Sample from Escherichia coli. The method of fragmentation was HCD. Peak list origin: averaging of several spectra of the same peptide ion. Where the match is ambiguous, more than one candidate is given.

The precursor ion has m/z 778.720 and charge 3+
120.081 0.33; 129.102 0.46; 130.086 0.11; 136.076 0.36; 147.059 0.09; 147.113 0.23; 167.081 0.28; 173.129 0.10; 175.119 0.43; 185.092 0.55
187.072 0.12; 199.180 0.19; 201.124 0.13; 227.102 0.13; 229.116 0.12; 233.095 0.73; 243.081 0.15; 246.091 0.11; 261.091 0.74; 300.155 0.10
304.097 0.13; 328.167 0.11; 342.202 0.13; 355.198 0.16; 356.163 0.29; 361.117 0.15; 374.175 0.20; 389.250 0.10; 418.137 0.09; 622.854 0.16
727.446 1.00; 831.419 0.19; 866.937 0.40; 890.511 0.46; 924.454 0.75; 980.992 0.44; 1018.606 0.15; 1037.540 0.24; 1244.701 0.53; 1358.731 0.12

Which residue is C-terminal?
R = arginine.

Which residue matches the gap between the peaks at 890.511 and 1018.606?
Peak-to-peak difference 128.095; matches lysine (K), residue mass 128.095.

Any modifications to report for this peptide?
Yes, it is modified: carbamylation on M7.

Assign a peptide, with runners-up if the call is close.
1. EMLLDAM(carb)ENPEKYPQLTIR (0.99)

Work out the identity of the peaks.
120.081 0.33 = unknown; 129.102 0.46 = unknown; 130.086 0.11 = unknown; 136.076 0.36 = Imm-Y; 147.059 0.09 = unknown; 147.113 0.23 = unknown; 167.081 0.28 = unknown; 173.129 0.10 = unknown; 175.119 0.43 = y1; 185.092 0.55 = unknown
187.072 0.12 = internal DA; 199.180 0.19 = unknown; 201.124 0.13 = internal LD-CO; 227.102 0.13 = internal PE; 229.116 0.12 = internal LD; 233.095 0.73 = a2; 243.081 0.15 = b2-H2O; 246.091 0.11 = internal AM(carb); 261.091 0.74 = b2; 300.155 0.10 = internal LDA
304.097 0.13 = internal M(carb)E; 328.167 0.11 = unknown; 342.202 0.13 = internal LLD; 355.198 0.16 = internal PEK; 356.163 0.29 = b3-H2O; 361.117 0.15 = internal DAM(carb); 374.175 0.20 = b3; 389.250 0.10 = y3; 418.137 0.09 = internal M(carb)EN; 622.854 0.16 = y10++
727.446 1.00 = y6; 831.419 0.19 = y13++; 866.937 0.40 = y14++; 890.511 0.46 = y7; 924.454 0.75 = y15++; 980.992 0.44 = y16++; 1018.606 0.15 = y8; 1037.540 0.24 = y17++; 1244.701 0.53 = y10; 1358.731 0.12 = unknown

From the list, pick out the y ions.
y1, y3, y6, y7, y8, y10, y13, y14, y15, y16 and y17.

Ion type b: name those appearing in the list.
b2 and b3.

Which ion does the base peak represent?
What appears at m/z 727.446 is y6, namely the last 6 residues (PQLTIR), charge 1+.

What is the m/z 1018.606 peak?
m/z 1018.606 = y8; the last 8 residues (KYPQLTIR), charge 1+.